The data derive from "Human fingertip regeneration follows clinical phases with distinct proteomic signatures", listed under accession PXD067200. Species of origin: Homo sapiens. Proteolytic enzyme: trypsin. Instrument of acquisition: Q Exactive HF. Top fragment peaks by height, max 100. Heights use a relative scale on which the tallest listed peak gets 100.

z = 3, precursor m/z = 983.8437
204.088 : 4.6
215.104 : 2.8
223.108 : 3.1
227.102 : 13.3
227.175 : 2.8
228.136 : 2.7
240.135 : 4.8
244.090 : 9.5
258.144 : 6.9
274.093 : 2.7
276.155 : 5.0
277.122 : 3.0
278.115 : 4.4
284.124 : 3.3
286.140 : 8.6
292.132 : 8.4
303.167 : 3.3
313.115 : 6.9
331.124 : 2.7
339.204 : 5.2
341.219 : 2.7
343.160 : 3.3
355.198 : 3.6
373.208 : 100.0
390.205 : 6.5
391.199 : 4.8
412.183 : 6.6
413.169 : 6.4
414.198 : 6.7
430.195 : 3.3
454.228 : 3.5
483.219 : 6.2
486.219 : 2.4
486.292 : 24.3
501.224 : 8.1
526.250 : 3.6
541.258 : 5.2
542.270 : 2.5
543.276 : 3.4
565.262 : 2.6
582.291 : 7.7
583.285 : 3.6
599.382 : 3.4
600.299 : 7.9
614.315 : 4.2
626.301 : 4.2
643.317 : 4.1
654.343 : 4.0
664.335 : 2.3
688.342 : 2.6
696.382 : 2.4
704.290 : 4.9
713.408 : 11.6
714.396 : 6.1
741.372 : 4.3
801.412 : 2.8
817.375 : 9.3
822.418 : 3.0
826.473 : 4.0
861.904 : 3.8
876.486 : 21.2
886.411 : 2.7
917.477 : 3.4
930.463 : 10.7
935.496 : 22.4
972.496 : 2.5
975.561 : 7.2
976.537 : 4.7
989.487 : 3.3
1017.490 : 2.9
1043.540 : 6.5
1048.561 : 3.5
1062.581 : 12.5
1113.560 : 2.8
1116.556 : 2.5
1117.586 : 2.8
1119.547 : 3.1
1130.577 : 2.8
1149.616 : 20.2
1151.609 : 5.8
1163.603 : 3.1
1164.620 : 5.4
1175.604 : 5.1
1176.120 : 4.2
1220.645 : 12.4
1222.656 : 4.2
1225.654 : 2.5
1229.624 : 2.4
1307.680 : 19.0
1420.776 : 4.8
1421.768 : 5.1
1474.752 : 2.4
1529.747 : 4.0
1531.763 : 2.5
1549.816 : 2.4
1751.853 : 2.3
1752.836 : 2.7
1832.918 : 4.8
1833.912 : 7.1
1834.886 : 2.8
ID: AVDQSVLLM(+31.99)KPDAELSASSVYNLLPEK
Match confidence: fairly confident
PTMs: dioxidation on M9
Molecular formula: C129H213N31O45S
Error: +1.4 ppm
Cleavages seen: 20 of 26
Source protein: Alpha-2-macroglobulin (A2M, P01023)
Residues: 599-625
Measured neutral mass: 2948.509 Da
Stretches of unproven order: A1-D3, P11-A13, E26-K27
Annotated peaks: 215.104: internal VD, 227.102: internal PE, 227.175: internal LL, 228.136: internal NL, 244.090: internal DQ, 258.144: a3, 276.155: y2, 277.122: internal LM(+31.99), 278.115: internal YN, 284.124: internal PDA, 286.140: b3, 292.132: internal M(+31.99)K, 313.115: internal DQS-H2O, 331.124: internal DQS, 341.219: internal NLL, 343.160: internal VDQ, 355.198: y3-H2O, 373.208: y3, 390.205: internal LLM(+31.99), 391.199: internal YNL, 413.169: internal PDAE, 414.198: b4, 430.195: internal VDQS, 483.219: b5-H2O, 486.292: y4, 501.224: b5, 526.250: internal PDAEL, 582.291: b6-H2O, 599.382: y5, 600.299: b6, 654.343: y12(2+), 696.382: y6-NH3, 713.408: y6, 826.473: b8, 876.486: y7, 972.496: y18-NH3(2+), 975.561: y8, 989.487: b9, 1062.581: y9, 1117.586: b10, 1149.616: y10, 1175.604: y21(2+), 1220.645: y11, 1307.680: y12, 1420.776: y13, 1421.768: y13 isotope, 1529.747: b14, 1549.816: y14, 1832.918: y17, 1833.912: y17 isotope